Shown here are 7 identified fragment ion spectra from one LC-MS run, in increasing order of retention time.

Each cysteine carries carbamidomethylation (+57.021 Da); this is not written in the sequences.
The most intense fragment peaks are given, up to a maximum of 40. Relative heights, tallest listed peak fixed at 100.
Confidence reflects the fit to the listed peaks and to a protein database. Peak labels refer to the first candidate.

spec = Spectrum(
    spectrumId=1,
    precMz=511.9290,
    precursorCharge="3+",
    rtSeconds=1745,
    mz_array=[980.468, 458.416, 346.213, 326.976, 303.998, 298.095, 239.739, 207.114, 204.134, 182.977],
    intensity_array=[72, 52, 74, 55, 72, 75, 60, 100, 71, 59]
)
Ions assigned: y2 +GK (204.13); y4 +AA (346.21); b2 +CH (298.10); b9 (980.47)
Proposed sequence: CHLRPGSTAHAAAGK
How sure: 90%
Error: +1.4 ppm | Matched intensity: 42% | Backbone bonds with an ion: 4 of 14 | Observed mass: 1532.765 Da | Order not shown by the fragments: C1-H2, L3-A9, H10-A11, G14-K15

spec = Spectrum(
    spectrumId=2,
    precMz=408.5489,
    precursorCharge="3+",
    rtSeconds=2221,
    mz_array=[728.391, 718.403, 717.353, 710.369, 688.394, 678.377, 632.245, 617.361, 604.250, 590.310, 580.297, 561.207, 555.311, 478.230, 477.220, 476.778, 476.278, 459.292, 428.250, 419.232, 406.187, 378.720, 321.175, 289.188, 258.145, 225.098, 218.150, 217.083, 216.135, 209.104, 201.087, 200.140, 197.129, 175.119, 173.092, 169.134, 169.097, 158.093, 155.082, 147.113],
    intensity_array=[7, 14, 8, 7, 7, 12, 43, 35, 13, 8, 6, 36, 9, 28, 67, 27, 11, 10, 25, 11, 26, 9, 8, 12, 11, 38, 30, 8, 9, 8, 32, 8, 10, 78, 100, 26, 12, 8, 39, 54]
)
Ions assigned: y1 +K (147.11); y2 +A (218.15); y3 +A (289.19); y7 (617.36); y8 +T (718.40); b2 +AE (201.09); y2-H2O (200.14); y9-H2O^2 (419.23); a2 (173.09); int. ASV (258.15)
Proposed sequence: AEPAHTAASVAAK
How sure: 90%
Error: -4.7 ppm | Matched intensity: 34% | Backbone bonds with an ion: 6 of 12 | Observed mass: 1222.625 Da | Order not shown by the fragments: A1-E2, P3-H5, A7-V10

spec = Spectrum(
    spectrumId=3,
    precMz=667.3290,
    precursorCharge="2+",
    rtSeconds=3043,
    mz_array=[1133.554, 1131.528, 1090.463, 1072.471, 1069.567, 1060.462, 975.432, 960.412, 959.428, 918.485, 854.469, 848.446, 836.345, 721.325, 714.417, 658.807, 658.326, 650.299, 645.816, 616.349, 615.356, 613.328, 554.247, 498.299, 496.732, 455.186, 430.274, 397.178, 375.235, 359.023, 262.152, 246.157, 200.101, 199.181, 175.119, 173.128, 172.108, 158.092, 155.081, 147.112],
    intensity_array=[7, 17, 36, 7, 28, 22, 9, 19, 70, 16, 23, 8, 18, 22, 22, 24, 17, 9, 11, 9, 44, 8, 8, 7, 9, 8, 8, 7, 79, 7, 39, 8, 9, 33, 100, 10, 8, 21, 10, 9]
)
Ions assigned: y1 +R (175.12); y3 +TV (375.24); y5 +CD (650.30); y6 +A (721.33); y7 +D (836.35); y8^2 +R (496.73); y9^2 +D (554.25); b4 (498.30); b5 +D (613.33); b8 +ACD (959.43); b9 +T (1060.46); y1-NH3 (158.09); y8-NH3 (975.43); y9-NH3 (1090.46); a2 (199.18); parent-H2O^2 (658.33); parent-NH3^2 (658.81)
Proposed sequence: LLDRDACDTVR
How sure: 99%
Error: -1.6 ppm | Matched intensity: 60% | Backbone bonds with an ion: 8 of 10 | Observed mass: 1332.643 Da | Order not shown by the fragments: C7-D8

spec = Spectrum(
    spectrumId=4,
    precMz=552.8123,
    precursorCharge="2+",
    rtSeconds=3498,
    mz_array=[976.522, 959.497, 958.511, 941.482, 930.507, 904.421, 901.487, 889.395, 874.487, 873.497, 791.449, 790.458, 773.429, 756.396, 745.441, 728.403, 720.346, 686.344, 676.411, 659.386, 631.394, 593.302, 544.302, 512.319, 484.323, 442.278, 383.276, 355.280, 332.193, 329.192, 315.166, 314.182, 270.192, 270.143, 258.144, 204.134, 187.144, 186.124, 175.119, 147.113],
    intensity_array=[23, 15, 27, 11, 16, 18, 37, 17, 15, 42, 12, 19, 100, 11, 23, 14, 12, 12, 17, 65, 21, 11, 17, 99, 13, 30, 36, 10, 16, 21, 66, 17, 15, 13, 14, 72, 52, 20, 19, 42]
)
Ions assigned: y1 +K (147.11); y2 +G (204.13); y3 +Q (332.19); y5 +FN (593.30); b2 +RL (270.19); b3 +L (383.28); b4 +E (512.32); b5 +F (659.39); b6 +N (773.43); b7 +Q (901.49); b8 +G (958.51); y2-H2O (186.12); y3-H2O (314.18); y3-NH3 (315.17); y8-H2O (930.51); b8-NH3 (941.48); a3 (355.28); a4 (484.32); a5 (631.39); a7 (873.50); parent-NH3^2 (544.30)
Proposed sequence: RLLEFNQGK
How sure: 99%
Error: +1.2 ppm | Matched intensity: 68% | Backbone bonds with an ion: 7 of 8 | Observed mass: 1103.610 Da | Order not shown by the fragments: R1-L2

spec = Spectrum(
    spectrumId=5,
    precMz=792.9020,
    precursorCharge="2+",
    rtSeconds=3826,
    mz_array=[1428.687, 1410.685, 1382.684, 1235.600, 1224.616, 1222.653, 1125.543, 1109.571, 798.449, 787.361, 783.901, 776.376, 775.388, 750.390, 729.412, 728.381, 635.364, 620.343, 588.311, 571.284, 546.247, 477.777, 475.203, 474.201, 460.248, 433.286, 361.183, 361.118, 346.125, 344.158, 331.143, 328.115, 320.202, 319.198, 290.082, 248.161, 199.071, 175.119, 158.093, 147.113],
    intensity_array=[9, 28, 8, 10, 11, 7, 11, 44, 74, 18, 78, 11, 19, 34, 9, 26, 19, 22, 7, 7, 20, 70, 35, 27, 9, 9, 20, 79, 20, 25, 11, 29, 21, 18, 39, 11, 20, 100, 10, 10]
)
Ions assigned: y1 +R (175.12); y3 +GE (361.18); y4 +V (460.25); y5 +Q (588.31); y7 +PL (798.45); y8^2 +R (477.78); y11^2 +LGD (620.34); y13^2 +SE (728.38); b3 +ESE (346.13); b7 (787.36); b10 +PLQ (1125.54); b11 +V (1224.62); b13 +GE (1410.69); y1-NH3 (158.09); y3-NH3 (344.16); y5-NH3 (571.28); y10-NH3 (1109.57); y11-NH3 (1222.65); b2-H2O (199.07); b3-H2O (328.12); a13 (1382.68); parent-H2O^2 (783.90)
Proposed sequence: ESELGDRPLQVGER
How sure: 99%
Error: -0.6 ppm | Matched intensity: 62% | Backbone bonds with an ion: 8 of 13 | Observed mass: 1583.789 Da | Order not shown by the fragments: S2-E3, L4-D6, P8-L9, G12-E13

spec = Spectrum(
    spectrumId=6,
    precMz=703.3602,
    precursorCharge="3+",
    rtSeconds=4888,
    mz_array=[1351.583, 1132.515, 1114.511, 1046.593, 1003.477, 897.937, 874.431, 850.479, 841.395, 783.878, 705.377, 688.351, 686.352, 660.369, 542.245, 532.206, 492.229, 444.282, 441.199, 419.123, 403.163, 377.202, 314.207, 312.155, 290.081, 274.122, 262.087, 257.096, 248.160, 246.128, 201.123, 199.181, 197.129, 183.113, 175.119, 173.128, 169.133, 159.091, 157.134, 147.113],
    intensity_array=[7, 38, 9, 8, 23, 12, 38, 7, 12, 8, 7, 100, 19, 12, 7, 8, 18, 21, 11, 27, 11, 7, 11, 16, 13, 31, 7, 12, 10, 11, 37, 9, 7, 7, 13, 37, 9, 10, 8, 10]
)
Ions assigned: y1 +K (147.11); y4 +PLS (444.28); y15^2 (783.88); y16^2 +D (841.40); y17^2 +I (897.94); b2 +SL (201.12); b3 +I (314.21); b2-H2O (183.11); a2 (173.13)
Proposed sequence: SLIIDEGEDDLGRGGHPLSK
How sure: 90%
Error: +2.0 ppm | Matched intensity: 23% | Backbone bonds with an ion: 6 of 19 | Observed mass: 2107.059 Da | Order not shown by the fragments: S1-L2, E6-H16, P17-S19
Probably mixed in: LCEEWPVDETK (2+), giving y2 (248.16); b2 (274.12); y3 (377.20); b3 (403.16); y4 (492.23); b4 (532.21); y6 (688.35); y7 (874.43); y8 (1003.48); y9 (1132.52)

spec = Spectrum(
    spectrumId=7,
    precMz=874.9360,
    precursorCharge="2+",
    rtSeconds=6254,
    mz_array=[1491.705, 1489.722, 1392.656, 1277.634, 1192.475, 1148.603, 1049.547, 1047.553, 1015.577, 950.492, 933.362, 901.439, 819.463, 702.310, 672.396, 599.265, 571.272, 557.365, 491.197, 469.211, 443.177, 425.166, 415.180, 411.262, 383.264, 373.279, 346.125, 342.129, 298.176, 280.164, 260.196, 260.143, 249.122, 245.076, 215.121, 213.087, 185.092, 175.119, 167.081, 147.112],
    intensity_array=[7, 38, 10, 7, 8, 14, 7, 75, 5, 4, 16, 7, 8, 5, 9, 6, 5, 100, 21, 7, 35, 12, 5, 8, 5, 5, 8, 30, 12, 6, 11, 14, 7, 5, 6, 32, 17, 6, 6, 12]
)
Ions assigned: y1 +K (147.11); y2 +L (260.20); y3 +L (373.28); y5 +PS (557.37); y6 +D (672.40); y7 +F (819.46); y8 +M (950.49); y9 +P (1047.55); y10 +T (1148.60); y11 +E (1277.63); y12 +D (1392.66); y13 +P (1489.72); b2 +MK (260.14); b6 (702.31); int. PS-H2O (167.08); int. PS (185.09); int. PD (213.09); int. DE (245.08); int. PSL-H2O (280.16); int. PSL (298.18); int. PDE (342.13); int. DET (346.13); int. PSLL (411.26); int. PDET (443.18); int. PMFD (491.20)
Proposed sequence: MKPDETPMFDPSLLK
How sure: 99%
Error: +2.8 ppm | Matched intensity: 82% | Backbone bonds with an ion: 12 of 14 | Observed mass: 1747.857 Da | Order not shown by the fragments: M1-K2, P11-S12

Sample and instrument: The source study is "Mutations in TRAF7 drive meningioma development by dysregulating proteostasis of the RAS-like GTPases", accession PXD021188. Organism(s): Homo sapiens. Sample details: material: primary meningeal cells; extract: tryptic digest, total proteome. The proteins had been digested by trypsin. The data come from Q Exactive HF.